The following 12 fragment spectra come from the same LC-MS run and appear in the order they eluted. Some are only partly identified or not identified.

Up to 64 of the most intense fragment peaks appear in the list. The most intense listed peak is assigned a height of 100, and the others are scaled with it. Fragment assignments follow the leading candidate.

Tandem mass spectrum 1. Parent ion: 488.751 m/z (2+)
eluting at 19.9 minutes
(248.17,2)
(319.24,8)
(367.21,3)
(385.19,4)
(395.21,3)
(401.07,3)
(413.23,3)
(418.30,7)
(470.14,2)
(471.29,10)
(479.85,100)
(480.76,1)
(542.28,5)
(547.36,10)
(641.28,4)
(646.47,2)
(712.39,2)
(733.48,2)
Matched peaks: 248.17 [y2], 319.24 [y3], 418.30 [y4], 547.36 [y5], 646.47 [y6], 733.48 [y7], 367.21 [y7++], 413.23 [b4-NH3], 542.28 [b5-NH3], 641.28 [b6-NH3], 712.39 [b7-NH3], 479.85 [parent-H2O++]
Hits:
- QN(deam)SVEVATK: strong, 95%

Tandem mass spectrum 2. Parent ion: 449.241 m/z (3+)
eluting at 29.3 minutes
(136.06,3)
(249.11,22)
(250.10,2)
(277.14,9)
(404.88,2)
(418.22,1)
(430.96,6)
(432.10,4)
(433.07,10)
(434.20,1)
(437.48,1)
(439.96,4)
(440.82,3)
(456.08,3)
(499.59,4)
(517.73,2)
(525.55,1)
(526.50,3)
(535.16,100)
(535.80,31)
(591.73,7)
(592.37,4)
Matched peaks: 535.16 [y10++], 277.14 [b2], 526.50 [y10-H2O++], 249.11 [a2]
Hits:
- YIASHQN(deam)LTVAK: weak, 50%
- YIASHQ(deam)NLTVAK: weak, 40%
Too few site-determining ions to place the modification firmly.

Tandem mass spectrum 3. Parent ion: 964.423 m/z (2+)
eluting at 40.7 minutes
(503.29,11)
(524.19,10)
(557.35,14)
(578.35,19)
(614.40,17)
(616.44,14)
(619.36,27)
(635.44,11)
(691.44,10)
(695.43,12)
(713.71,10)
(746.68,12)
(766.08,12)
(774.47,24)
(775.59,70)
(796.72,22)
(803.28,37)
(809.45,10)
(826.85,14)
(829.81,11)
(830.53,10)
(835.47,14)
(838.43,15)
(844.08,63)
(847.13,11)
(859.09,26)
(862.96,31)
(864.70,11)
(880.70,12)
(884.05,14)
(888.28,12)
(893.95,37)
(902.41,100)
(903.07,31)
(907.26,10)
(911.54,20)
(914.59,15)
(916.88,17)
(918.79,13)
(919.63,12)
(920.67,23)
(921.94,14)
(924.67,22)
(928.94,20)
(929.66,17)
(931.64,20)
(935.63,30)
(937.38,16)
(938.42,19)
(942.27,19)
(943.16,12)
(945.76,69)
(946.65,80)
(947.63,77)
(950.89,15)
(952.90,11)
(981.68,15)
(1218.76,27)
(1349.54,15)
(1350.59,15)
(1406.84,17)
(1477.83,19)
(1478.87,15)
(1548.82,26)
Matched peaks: 578.35 [y7], 935.63 [y10], 775.59 [y16++], 635.44 [b6], 864.70 [b8], 1349.54 [b12], 1406.84 [b13], 1477.83 [b14], 1548.82 [b15], 503.29 [y6-H2O], 1350.59 [b12 13C], 1478.87 [b14 13C]
Hits:
- MMDSAVNDKEEVGAASSVS picked at isotope +1: very strong, 98%

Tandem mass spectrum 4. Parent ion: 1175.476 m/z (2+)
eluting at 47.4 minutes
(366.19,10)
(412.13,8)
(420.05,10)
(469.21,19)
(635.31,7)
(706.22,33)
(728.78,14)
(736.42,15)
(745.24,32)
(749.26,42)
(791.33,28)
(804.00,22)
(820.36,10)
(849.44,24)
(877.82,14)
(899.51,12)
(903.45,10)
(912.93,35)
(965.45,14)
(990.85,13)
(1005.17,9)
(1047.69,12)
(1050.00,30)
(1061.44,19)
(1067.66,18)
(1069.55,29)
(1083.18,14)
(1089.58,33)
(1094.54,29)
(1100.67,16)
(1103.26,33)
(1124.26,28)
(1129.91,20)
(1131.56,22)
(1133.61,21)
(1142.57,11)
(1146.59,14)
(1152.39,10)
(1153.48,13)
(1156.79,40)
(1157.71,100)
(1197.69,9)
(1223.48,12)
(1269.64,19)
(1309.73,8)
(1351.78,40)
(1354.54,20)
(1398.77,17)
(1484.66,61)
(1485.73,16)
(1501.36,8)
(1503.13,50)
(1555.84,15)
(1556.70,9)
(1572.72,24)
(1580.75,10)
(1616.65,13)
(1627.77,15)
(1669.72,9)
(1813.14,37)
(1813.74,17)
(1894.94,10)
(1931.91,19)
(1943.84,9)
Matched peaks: 420.05 [y4], 849.44 [y8], 1067.66 [y10], 1269.64 [y12], 635.31 [y12++], 1398.77 [y13], 1627.77 [y16], 1813.74 [y18], 1083.18 [y21++], 1501.36 [b15], 1616.65 [b16], 706.22 [b7-NH3]
Hits:
- ANGYMGEAASEDSSMN(deam)SNLDSAK: moderate, 80%
- ANGYMGEAASEDSSMNSN(deam)LDSAK: very weak, 10%
Too few site-determining ions to place the modification firmly.

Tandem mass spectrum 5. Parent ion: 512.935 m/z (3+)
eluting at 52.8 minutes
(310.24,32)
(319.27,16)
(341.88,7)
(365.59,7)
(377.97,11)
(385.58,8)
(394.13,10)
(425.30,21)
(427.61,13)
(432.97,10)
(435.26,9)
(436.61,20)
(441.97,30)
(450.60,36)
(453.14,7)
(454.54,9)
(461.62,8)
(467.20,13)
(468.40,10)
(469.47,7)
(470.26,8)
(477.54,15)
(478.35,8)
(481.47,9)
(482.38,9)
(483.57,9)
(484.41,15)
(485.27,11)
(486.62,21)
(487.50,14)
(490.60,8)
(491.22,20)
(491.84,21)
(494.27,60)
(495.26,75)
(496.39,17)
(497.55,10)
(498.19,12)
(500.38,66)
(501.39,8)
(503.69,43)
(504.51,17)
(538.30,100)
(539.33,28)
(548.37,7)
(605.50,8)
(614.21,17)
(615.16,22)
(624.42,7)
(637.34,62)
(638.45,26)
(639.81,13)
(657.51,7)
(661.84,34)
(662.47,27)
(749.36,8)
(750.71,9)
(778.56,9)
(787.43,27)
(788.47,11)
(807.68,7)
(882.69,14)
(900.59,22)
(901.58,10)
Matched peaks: 310.24 [y2], 425.30 [y3], 538.30 [y4], 637.34 [y5], 807.68 [y7], 661.84 [y11++], 365.59 [b6++], 787.43 [b7], 900.59 [b8], 450.60 [b8++], 500.38 [b9++], 605.50 [b11-H2O++], 441.97 [b8-H2O++ or y11+++], 539.33 [y4 13C], 638.45 [y5 13C], 788.47 [b7 13C], 901.58 [b8 13C]
Hits:
- TIRDEN(deam)GLVIDYK: very strong, 98%

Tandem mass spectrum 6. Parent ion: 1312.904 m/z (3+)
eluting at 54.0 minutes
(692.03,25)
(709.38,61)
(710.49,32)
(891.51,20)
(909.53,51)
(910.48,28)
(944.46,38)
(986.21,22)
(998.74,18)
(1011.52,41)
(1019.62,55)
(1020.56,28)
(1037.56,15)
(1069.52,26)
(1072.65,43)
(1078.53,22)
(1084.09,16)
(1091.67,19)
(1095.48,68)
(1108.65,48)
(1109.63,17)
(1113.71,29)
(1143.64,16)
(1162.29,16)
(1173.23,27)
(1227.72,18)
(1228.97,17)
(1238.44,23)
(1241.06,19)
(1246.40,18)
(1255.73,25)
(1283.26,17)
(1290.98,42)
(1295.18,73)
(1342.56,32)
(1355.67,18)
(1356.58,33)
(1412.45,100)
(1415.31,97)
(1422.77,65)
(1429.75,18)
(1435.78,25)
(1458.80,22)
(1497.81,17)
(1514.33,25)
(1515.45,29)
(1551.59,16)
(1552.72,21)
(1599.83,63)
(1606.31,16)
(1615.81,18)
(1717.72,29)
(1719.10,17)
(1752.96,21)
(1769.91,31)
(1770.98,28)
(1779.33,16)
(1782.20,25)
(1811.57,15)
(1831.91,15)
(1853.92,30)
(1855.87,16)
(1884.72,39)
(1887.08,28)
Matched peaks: 709.38 [y7], 909.53 [y9], 1037.56 [y10], 1108.65 [y11], 1422.77 [y14], 1551.59 [y15], 1290.98 [y25++], 1355.67 [y26++], 1412.45 [y27++], 1113.71 [b10], 1227.72 [b11], 1356.58 [b12], 1599.83 [b14], 1769.91 [b16], 1884.72 [b17], 1078.53 [b20++], 1415.31 [b26++], 1752.96 [b16-NH3], 998.74 [b18-H2O++], 1887.08 [b36-H2O++], 891.51 [y9-H2O or y17++], 710.49 [y7 13C], 910.48 [y9 13C], 1109.63 [y11 13C], 1770.98 [b16 13C]
Hits:
- KEQEAVEDALNENEAVN(deam)EAATEENAEAQAEGSEDSSK: weak, 40%
- KEQEAVEDALNEN(deam)EAVNEAATEENAEAQAEGSEDSSK: very weak, 30%
- KEQEAVEDALNENEAVNEAATEENAEAQAEGSEDSSK picked at isotope +1: very weak, 5%

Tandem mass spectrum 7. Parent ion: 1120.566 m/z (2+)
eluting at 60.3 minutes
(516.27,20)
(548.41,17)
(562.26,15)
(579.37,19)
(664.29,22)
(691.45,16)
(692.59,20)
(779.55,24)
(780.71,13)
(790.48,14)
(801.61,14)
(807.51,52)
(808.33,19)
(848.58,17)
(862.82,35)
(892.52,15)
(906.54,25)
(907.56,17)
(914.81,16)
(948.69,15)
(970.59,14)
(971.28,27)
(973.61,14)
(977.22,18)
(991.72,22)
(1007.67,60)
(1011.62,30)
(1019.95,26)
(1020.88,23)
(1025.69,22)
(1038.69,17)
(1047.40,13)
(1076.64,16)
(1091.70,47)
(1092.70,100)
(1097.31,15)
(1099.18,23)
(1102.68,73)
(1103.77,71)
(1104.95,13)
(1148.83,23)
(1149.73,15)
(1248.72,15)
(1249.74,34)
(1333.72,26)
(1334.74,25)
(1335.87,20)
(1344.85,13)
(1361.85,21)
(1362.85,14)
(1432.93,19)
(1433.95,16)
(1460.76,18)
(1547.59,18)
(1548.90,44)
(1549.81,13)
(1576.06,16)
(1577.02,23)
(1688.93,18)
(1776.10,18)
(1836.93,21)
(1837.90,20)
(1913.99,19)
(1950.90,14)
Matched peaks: 664.29 [y6], 1148.83 [y11], 548.41 [b5], 790.48 [b7], 1091.70 [b10], 1576.06 [b15], 1688.93 [b16], 1776.10 [b17], 1432.93 [y14-NH3], 1149.73 [y11 13C]
Hits:
- ELSAFIEEDGKTLAALSADMK picked at isotope +1: very weak, 25%

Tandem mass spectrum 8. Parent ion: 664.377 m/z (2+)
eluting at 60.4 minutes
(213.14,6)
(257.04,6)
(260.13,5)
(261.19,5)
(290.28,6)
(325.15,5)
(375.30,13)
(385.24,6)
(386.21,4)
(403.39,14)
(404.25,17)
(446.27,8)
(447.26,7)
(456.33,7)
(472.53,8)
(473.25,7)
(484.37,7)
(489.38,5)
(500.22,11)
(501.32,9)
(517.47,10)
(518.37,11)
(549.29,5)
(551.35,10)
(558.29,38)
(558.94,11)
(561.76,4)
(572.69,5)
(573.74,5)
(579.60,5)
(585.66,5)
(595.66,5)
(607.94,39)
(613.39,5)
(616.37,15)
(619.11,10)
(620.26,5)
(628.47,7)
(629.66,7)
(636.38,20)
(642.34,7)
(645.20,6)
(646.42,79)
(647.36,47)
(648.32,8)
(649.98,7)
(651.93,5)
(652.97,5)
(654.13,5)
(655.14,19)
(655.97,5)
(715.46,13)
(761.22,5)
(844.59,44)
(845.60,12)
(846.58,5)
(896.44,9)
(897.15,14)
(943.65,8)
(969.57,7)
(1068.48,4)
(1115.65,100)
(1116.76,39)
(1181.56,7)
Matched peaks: 260.13 [y2], 501.32 [y4], 616.37 [y5], 715.46 [y6], 844.59 [y7], 943.65 [y8], 1115.65 [y10], 558.29 [y10++], 607.94 [y11++], 213.14 [b2], 385.24 [b4], 613.39 [b6], 1068.48 [b10], 1181.56 [b11], 456.33 [a5], 845.60 [y7 13C], 1116.76 [y10 13C]
Hits:
- IVN(deam)GVEVDQILK: very strong, 98%

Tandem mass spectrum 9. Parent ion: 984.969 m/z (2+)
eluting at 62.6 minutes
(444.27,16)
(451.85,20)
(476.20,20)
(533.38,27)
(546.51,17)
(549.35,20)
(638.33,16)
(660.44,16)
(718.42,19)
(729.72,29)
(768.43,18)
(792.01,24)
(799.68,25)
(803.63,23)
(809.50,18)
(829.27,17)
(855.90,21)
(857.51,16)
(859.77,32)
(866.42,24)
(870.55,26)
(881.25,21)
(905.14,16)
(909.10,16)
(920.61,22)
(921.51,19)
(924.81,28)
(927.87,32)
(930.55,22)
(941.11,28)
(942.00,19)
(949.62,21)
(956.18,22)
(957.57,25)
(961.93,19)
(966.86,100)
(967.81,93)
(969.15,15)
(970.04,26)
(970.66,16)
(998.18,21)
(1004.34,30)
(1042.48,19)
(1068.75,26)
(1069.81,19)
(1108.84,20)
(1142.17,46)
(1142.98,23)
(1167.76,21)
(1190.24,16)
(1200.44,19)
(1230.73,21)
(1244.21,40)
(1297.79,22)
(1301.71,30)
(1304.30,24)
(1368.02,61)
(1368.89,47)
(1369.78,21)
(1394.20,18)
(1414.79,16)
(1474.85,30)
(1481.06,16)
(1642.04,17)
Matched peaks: 533.38 [y5], 809.50 [y7], 1068.75 [y10], 1167.76 [y11], 1368.02 [y13], 1481.06 [y14], 870.55 [y17++], 927.87 [y18++], 949.62 [y9-H2O], 1069.81 [y10 13C], 1368.89 [y13 13C]
Hits:
- NN(deam)GDSIAEVTGTYLGPTMK: moderate, 70%
- NNGDSIAEVTGTYLGPTMK picked at isotope +1: very weak, 15%
Either deamidation, or the instrument picked a heavier isotope.

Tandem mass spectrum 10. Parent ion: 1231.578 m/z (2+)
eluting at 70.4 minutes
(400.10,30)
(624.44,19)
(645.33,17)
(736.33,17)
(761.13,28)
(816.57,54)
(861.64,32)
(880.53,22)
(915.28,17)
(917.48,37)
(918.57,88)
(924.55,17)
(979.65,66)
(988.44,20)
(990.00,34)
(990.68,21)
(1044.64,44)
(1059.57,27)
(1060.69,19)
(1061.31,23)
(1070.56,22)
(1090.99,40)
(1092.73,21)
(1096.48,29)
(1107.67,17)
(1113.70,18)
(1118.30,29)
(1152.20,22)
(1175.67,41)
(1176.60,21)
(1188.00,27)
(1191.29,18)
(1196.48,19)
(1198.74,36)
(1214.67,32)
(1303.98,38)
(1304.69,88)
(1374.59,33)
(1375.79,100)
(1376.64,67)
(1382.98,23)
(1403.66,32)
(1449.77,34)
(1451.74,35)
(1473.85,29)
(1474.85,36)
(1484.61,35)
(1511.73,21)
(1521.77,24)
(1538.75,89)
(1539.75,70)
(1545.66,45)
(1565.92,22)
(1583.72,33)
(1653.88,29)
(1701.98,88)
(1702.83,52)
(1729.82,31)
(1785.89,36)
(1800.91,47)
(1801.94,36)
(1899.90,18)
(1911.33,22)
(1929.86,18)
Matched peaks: -
Hits: not identified

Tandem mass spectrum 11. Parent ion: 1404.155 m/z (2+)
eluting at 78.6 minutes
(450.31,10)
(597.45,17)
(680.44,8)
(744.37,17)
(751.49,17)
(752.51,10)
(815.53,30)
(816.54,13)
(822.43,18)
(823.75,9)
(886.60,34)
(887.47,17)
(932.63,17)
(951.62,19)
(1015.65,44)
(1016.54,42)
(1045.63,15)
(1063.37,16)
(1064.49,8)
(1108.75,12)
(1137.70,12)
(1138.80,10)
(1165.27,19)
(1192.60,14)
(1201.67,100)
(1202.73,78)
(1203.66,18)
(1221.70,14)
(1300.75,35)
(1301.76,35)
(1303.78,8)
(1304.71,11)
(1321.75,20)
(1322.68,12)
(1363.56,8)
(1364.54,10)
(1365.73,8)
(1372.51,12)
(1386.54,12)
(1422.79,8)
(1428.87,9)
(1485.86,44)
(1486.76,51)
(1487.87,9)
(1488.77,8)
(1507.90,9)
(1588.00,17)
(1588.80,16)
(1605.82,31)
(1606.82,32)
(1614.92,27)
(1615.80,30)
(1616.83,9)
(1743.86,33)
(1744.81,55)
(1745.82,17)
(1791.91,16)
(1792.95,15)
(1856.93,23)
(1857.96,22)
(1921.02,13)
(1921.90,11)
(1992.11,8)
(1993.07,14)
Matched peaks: 450.31 [y4], 597.45 [y5], 744.37 [y6], 815.53 [y7], 886.60 [y8], 1015.65 [y9], 1201.67 [y10], 1300.75 [y11], 1428.87 [y12], 1485.86 [y13], 1614.92 [y14], 1743.86 [y15], 1856.93 [y16], 1192.60 [b11], 1321.75 [b12], 1605.82 [b15], 1791.91 [b16], 1921.02 [b17], 1992.11 [b18], 932.63 [b9-H2O], 1045.63 [b10-H2O], 1303.78 [b12-H2O], 816.54 [y7 13C], 887.47 [y8 13C], 1202.73 [y10 13C], 1301.76 [y11 13C], 1322.68 [b12 13C], 1486.76 [y13 13C], 1606.82 [b15 13C], 1615.80 [y14 13C], 1792.95 [b16 13C], 1857.96 [y16 13C], 1921.90 [b17 13C]
Hits:
- TYTLLGDGEIEEGQVWEAAM(ox)FAGFR picked at isotope +1: very strong, 98%

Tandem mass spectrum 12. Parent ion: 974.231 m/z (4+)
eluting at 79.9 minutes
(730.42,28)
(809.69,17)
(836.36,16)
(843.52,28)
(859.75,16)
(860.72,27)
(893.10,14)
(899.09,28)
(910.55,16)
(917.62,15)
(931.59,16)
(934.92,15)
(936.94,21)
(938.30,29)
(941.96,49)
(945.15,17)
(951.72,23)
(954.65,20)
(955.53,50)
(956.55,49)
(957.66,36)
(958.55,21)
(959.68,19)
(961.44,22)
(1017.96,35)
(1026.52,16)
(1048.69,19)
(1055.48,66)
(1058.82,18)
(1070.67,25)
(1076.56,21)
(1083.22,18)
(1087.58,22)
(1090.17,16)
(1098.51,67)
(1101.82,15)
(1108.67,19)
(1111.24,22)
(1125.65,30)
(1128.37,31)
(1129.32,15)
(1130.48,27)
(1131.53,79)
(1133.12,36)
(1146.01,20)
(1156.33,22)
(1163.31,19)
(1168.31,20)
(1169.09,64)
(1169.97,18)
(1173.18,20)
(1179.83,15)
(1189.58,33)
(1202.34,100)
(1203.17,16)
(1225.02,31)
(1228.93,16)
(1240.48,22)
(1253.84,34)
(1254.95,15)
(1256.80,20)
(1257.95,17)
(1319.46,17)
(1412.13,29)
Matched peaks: 730.42 [y6], 843.52 [y7], 1070.67 [y9], 1256.80 [y11], 1076.56 [b19++], 1133.12 [b20++], 1189.58 [b21++], 1225.02 [b22++], 1253.84 [b23++], 1319.46 [b24++], 1412.13 [b26++], 941.96 [b26+++], 1055.48 [b29+++], 1098.51 [b30+++], 1131.53 [b31+++], 1169.09 [b32+++], 1202.34 [b33+++], 1257.95 [y11 13C]
Hits:
- LSEEDPTFQVHTNHETGQTIIAGMGEVQLEVIVDR picked at isotope +1: very strong, 98%

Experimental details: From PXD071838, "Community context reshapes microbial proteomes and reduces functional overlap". Digestion enzyme: trypsin. Tandem mass spectra were obtained by CID. Fragment m/z values are accurate only to about 0.5.